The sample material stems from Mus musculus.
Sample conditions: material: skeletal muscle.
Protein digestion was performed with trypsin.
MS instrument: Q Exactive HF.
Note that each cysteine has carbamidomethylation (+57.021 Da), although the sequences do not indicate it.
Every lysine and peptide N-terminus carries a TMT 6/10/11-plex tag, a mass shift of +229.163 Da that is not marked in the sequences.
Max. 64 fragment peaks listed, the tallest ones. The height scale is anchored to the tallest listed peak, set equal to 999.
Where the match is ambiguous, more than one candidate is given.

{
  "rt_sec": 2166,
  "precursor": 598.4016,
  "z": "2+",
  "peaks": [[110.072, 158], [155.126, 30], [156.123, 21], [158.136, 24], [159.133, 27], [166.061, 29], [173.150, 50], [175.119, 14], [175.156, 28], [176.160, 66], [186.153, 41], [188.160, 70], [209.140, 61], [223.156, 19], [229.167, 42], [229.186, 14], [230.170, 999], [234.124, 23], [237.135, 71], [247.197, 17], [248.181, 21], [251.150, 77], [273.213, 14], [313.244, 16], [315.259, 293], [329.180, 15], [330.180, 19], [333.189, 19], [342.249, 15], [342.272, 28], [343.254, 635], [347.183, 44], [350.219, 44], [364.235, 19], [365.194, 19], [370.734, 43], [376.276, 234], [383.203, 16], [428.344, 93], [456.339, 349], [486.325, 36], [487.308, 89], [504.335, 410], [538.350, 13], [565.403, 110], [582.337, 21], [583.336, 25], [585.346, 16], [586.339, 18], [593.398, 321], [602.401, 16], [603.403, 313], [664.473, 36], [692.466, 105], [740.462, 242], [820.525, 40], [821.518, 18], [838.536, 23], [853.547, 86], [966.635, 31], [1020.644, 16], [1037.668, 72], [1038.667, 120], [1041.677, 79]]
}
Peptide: IIHAGVK 60%
Measured neutral mass: 1194.789 Da
Ions assigned:
- 110.072: immonium H
- 223.156: internal IH-28
- 230.170: tag ion
- 251.150: internal IH
- 315.259: a1
- 343.254: b1
- 365.194: internal HAGV
- 370.734: y5^2
- 376.276: y1
- 428.344: a2
- 456.339: b2
- 565.403: a3
- 593.398: b3
- 603.403: y4
- 740.462: y5
- 820.525: b6
- 853.547: y6